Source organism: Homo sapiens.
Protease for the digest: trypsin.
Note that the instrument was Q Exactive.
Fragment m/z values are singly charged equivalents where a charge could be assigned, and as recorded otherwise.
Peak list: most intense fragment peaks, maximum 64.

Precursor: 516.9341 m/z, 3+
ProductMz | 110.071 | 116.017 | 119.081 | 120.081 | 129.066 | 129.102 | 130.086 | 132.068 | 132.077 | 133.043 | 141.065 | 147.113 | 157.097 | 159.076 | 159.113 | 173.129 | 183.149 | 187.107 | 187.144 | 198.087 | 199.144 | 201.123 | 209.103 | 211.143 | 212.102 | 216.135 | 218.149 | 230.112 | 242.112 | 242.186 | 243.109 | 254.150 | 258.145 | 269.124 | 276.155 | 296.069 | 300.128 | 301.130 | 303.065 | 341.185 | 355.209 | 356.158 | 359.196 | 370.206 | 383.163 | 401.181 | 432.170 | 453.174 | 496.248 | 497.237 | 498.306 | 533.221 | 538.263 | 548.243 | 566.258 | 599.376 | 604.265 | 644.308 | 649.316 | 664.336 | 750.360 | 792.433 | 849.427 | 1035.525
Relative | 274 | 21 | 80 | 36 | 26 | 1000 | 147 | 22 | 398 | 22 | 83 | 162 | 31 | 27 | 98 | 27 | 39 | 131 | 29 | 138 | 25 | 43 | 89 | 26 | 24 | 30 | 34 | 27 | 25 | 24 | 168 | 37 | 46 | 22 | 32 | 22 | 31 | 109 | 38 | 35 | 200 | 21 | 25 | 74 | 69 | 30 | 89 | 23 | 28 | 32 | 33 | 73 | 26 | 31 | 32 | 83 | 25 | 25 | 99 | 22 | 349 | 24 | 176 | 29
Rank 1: [Carbamidomethyl]-GQGTLSVVTMYHAK (0.75)
Neutral mass: 1547.780 Da
Annotated peaks:
129.102 y1-H2O
750.360 y6
110.071 immonium H
355.209 y3
849.427 y7
243.109 b2
147.113 y1
130.086 y1-NH3
649.316 y5
432.170 int MYH
533.221 int TMYH
383.163 b4-H2O
201.123 y2-NH3
218.149 y2
497.237 b5-NH3
300.128 b3
401.181 b4
1035.525 y9
496.248 b5-H2O